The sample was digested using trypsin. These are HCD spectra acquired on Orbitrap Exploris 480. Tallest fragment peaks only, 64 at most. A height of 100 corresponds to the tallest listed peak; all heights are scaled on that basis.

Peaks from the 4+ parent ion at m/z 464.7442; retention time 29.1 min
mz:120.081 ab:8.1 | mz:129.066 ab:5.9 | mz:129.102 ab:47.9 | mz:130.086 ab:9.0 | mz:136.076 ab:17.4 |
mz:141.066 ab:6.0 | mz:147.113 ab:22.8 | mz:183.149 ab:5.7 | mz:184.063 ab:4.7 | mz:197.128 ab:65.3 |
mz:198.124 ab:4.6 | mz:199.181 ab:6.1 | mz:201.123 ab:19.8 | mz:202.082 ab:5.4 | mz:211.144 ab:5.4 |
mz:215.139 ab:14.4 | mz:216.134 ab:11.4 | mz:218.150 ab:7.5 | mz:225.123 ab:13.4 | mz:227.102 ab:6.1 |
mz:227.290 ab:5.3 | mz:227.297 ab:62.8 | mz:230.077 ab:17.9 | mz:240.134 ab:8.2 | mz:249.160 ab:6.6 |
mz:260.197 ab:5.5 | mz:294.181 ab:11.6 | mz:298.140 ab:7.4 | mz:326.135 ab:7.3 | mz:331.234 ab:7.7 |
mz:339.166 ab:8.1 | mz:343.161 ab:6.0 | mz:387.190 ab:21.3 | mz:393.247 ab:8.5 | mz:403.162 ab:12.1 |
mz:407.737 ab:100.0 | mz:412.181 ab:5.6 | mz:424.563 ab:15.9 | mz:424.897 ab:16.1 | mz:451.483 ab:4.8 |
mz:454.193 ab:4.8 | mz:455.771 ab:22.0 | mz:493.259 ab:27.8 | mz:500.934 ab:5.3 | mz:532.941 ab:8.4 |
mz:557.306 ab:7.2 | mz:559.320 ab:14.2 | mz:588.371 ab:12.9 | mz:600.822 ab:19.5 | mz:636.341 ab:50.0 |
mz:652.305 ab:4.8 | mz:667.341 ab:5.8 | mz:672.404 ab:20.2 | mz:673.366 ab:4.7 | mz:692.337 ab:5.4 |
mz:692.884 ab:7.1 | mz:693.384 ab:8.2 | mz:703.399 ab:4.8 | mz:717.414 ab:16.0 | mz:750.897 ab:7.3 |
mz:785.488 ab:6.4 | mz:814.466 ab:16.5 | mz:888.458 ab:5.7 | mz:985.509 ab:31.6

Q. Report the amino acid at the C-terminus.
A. Lysine, K.

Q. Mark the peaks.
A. 147.113 (y1); 294.181 (y2); 673.366 (y5); 888.458 (y7); 985.509 (y8); 493.259 (y8^2); 557.306 (y9^2); 600.822 (y10^2); 636.341 (y11^2); 424.563 (y11^3); 692.884 (y12^2); 129.102 (y1-18); 130.086 (y1-17); 339.166 (b3-18); 454.193 (b4-18); 215.139 (a2); 343.161 (int(LND)); 387.190 (int(DIAS)); 692.337 (int(PSQEHI)); 120.081 (immonium F); 424.897 (y11^3 isotope); 693.384 (y12^2 isotope)

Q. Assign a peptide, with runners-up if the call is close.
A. ELNDIASKPSQEHIFK (prob. 99%)

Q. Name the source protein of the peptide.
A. Integrin alpha-X (ITGAX, P20702), residues 300 to 315.